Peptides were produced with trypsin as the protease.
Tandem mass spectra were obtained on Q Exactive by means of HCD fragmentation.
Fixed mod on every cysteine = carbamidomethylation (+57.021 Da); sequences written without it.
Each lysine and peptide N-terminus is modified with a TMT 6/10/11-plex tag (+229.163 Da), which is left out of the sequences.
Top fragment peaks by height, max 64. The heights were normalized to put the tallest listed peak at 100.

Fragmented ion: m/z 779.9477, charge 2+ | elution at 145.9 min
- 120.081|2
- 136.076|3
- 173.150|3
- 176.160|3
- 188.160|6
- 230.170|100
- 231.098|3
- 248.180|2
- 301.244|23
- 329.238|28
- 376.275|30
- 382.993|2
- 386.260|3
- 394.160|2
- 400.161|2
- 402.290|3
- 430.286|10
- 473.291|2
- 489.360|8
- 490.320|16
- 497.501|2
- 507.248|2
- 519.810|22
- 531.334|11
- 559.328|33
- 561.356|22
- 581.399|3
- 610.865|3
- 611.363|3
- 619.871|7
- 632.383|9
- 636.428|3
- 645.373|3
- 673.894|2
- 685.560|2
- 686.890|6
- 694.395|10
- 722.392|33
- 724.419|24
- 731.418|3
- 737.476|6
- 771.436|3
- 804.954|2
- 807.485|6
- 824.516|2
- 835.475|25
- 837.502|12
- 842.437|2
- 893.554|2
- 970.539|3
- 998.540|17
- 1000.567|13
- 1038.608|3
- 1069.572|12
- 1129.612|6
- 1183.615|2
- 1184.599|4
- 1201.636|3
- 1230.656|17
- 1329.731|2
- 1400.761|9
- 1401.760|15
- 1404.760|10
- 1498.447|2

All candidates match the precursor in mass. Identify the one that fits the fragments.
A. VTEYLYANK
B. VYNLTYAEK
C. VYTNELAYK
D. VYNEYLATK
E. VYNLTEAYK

The answer is A. Looking at matched b and y ions, we get 16 for A, 4 for B, 4 for C, 5 for D and 4 for E.

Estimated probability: 0.99
Explained peaks: 136.08 [Y immonium] | 230.17 [whole tag] | 231.10 [int TE] | 301.24 [a1] | 329.24 [b1] | 376.28 [y1] | 394.16 [int TEY] | 402.29 [a2] | 430.29 [b2] | 473.29 [y2-NH3] | 490.32 [y2] | 507.25 [int TEYL] | 531.33 [a3] | 559.33 [b3] | 561.36 [y3] | 694.40 [a4] | 722.39 [b4] | 724.42 [y4] | 771.44 [prec-NH3^2] | 807.49 [a5] | 835.48 [b5] | 837.50 [y5] | 970.54 [a6] | 998.54 [b6] | 1000.57 [y6] | 1069.57 [b7] | 1129.61 [y7] | 1183.62 [b8] | 1230.66 [y8]